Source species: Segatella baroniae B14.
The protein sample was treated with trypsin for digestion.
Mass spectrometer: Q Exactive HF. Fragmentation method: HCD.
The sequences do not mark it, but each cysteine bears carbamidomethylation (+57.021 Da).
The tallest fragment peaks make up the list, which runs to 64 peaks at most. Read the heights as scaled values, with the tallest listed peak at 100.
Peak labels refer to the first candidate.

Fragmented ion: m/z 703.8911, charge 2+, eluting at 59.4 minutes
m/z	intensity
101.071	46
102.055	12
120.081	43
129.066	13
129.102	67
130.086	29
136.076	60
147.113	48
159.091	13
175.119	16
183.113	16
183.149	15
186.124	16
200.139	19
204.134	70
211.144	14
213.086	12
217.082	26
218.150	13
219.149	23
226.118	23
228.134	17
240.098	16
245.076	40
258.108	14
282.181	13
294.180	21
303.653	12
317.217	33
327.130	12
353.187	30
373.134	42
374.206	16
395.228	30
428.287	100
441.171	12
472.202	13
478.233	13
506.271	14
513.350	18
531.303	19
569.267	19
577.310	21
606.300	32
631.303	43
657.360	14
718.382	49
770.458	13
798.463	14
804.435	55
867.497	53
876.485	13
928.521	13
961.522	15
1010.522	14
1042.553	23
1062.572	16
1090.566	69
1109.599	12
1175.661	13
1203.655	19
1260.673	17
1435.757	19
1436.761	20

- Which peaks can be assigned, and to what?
  147.113 = y1 +K, 204.134 = y2 +G, 317.217 = y3 +L, 876.485 = y8, 129.066 = b2 +GA, 228.134 = b3 +V, 531.303 = b5 +FR, 798.463 = b8 +PGL, 961.522 = b9 +Y, 1090.566 = b10 +E, 1203.655 = b11 +L, 1260.673 = b12 +G, 129.102 = y1-H2O, 130.086 = y1-NH3, 186.124 = y2-H2O, 101.071 = a2, 200.139 = a3, 1062.572 = a10, 1175.661 = a11, 102.055 = E immonium, 120.081 = F immonium, 136.076 = Y immonium

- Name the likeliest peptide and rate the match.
  GAVFRPGLYELGK
Probability correct: 99%
Next best: none found
Another precursor seems to contribute: VPTHAAQVVDEQVPDNNKPIYVTFK, charge 4, m/z 703.12; its peaks: 294.180 = y2, 395.228 = y3, 506.271 = b5, 577.310 = b6, 657.360 = y5, 804.435 = b8, 867.497 = y7, 1435.757 = y12